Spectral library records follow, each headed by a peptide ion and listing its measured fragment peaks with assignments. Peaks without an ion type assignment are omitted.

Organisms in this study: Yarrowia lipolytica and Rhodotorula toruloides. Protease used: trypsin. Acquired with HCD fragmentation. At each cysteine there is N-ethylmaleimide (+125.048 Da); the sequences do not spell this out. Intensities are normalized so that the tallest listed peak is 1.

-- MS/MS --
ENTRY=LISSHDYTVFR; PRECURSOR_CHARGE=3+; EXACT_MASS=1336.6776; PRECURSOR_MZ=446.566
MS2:
110.071 : 0.201 [immonium H]
120.080 : 0.213 [immonium F]
136.076 : 0.027 [immonium Y]
173.128 : 0.026 [int(IS-CO)]
175.119 : 0.076 [y1]
199.180 : 0.475 [a2]
201.122 : 0.027 [int(IS)]
225.098 : 0.035 [int(SH)]
227.176 : 0.052 [b2]
253.092 : 0.068 [int(HD)]
294.120 : 0.046 [int(SSH-H2O)]
305.161 : 0.029 [y2-NH3]
312.129 : 0.058 [int(SSH)]
322.186 : 0.038 [y2]
340.126 : 0.023 [int(SHD)]
421.257 : 0.057 [y3]
427.158 : 0.092 [int(SSHD)]
460.226 : 0.037 [y7-H2O 2+]
469.230 : 0.698 [y7 2+]
503.740 : 0.048 [y8-H2O 2+]
512.746 : 0.199 [y8 2+]
522.303 : 0.106 [y4]
547.255 : 0.126 [y9-H2O 2+]
556.262 : 1.000 [y9 2+]
603.798 : 0.048 [y10-H2O 2+]
612.804 : 0.415 [y10 2+]
685.366 : 0.265 [y5]
800.391 : 0.488 [y6]
937.446 : 0.081 [y7]
1024.485 : 0.024 [y8]
Probability: 0.99

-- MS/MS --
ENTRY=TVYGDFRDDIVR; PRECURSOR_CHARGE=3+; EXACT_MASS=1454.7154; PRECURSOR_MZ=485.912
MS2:
120.081 : 0.026 [immonium F]
136.075 : 0.058 [immonium Y]
173.128 : 0.365 [a2]
175.119 : 0.087 [y1]
201.123 : 0.076 [b2]
387.272 : 0.039 [y3]
460.751 : 0.243 [y7 2+]
518.265 : 0.028 [y8 2+]
546.776 : 0.094 [y9 2+]
619.793 : 0.032 [y10-NH3 2+]
628.307 : 1.000 [y10 2+]
677.844 : 0.033 [y11 2+]
Probability: 0.99

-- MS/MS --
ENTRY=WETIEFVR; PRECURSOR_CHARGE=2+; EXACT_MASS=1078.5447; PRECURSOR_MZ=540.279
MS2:
120.080 : 0.024 [immonium F]
159.091 : 0.276 [immonium W]
175.118 : 0.068 [y1]
187.143 : 0.019 [int(TI-CO)]
215.138 : 0.013 [int(TI)]
274.186 : 0.029 [y2]
288.133 : 0.145 [a2]
316.128 : 0.213 [b2]
399.165 : 0.025 [b3-H2O]
417.176 : 0.059 [b3]
421.254 : 0.115 [y3]
512.249 : 0.011 [b4-H2O]
531.273 : 0.073 [precursor-H2O 2+]
531.765 : 0.303 [precursor-NH3 2+]
550.297 : 0.211 [y4]
663.381 : 0.224 [y5]
746.417 : 0.021 [y6-H2O]
764.428 : 1.000 [y6]
875.460 : 0.154 [y7-H2O]
893.470 : 0.392 [y7]
Probability: 0.99

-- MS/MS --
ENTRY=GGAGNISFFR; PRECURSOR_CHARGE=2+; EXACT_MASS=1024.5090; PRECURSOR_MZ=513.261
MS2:
115.050 : 0.021 [b2]
120.081 : 0.043 [immonium F]
129.066 : 0.017 [int(GA)]
172.072 : 0.031 [int(GN)]
175.119 : 0.068 [y1]
186.087 : 0.067 [b3]
215.114 : 0.034 [a4]
243.109 : 0.090 [b4]
305.161 : 0.026 [y2-NH3]
322.188 : 0.077 [y2]
339.142 : 0.015 [b5-H2O]
340.125 : 0.271 [b5-NH3]
357.152 : 0.041 [b5]
442.242 : 0.041 [a6]
447.728 : 0.024 [y8-NH3 2+]
452.226 : 0.015 [b6-H2O]
453.210 : 0.121 [b6-NH3]
469.257 : 0.171 [y3]
470.237 : 0.062 [b6]
504.257 : 0.083 [precursor-H2O 2+]
538.278 : 0.016 [y4-H2O]
539.259 : 0.017 [b7-H2O]
540.245 : 0.016 [b7-NH3]
556.288 : 1.000 [y4]
651.365 : 0.018 [y5-H2O]
669.372 : 0.403 [y5]
766.392 : 0.021 [y6-NH3]
783.414 : 0.223 [y6]
823.409 : 0.040 [y7-NH3]
840.434 : 0.390 [y7]
Probability: 0.99

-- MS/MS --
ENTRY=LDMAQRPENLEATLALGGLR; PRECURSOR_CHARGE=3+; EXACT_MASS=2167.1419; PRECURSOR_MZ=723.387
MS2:
175.118 : 0.055 [y1]
187.143 : 0.046 [int(TL-CO)]
201.123 : 0.092 [a2]
215.138 : 0.046 [int(TL)]
229.117 : 0.182 [b2]
345.224 : 0.087 [y3]
360.158 : 0.091 [b3]
402.245 : 0.511 [y4]
431.195 : 0.045 [b4]
515.329 : 0.486 [y5]
519.741 : 0.043 [b9-NH3 2+]
528.250 : 0.195 [b9 2+]
584.792 : 0.241 [b10 2+]
586.367 : 1.000 [y6]
640.804 : 0.070 [b11-NH3 2+]
649.313 : 0.294 [b11 2+]
676.322 : 0.048 [b12-NH3 2+]
684.832 : 0.196 [b12 2+]
699.451 : 0.427 [y7]
715.354 : 0.172 [b6]
726.350 : 0.423 [b13-H2O 2+]
735.354 : 0.226 [b13 2+]
782.892 : 0.105 [b14-H2O 2+]
791.897 : 0.050 [b14 2+]
800.498 : 0.508 [y8]
805.454 : 0.162 [y15 2+]
860.474 : 0.065 [y16-H2O 2+]
869.482 : 0.261 [y16 2+]
871.534 : 0.597 [y9]
895.998 : 0.079 [y17-H2O 2+]
905.001 : 0.440 [y17 2+]
941.450 : 0.076 [b8]
961.516 : 0.111 [y18-H2O 2+]
970.521 : 0.585 [y18 2+]
982.562 : 0.068 [y10-H2O]
1000.576 : 0.308 [y10]
1019.027 : 0.075 [y19-H2O 2+]
1028.034 : 0.364 [y19 2+]
1055.491 : 0.241 [b9]
1168.578 : 0.154 [b10]
1297.618 : 0.150 [b11]
1368.652 : 0.108 [b12]
1451.700 : 0.066 [b13-H2O]
1469.700 : 0.057 [b13]
Probability: 0.99

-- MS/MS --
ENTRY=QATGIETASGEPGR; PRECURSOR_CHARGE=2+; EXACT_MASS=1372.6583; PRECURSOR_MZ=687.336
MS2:
155.081 : 0.050 [int(PG)]
172.107 : 0.067 [a2]
182.091 : 0.044 [b2-H2O]
200.102 : 0.105 [b2]
283.141 : 0.041 [b3-H2O]
284.124 : 0.056 [b3-NH3]
301.151 : 0.036 [b3]
329.192 : 0.290 [y3]
341.145 : 0.125 [b4-NH3]
454.230 : 0.108 [b5-NH3]
471.255 : 0.049 [b5]
515.257 : 0.117 [y5]
578.779 : 0.042 [y12-H2O 2+]
583.267 : 0.069 [b6-NH3]
602.288 : 0.236 [y6]
673.326 : 0.170 [y7]
678.330 : 1.000 [precursor-H2O 2+]
774.373 : 0.346 [y8]
885.397 : 0.077 [y9-H2O]
903.415 : 0.599 [y9]
1016.495 : 0.063 [y10]
1027.471 : 0.066 [b11-H2O]
1073.522 : 0.285 [y11]
1174.567 : 0.373 [y12]
Probability: 0.99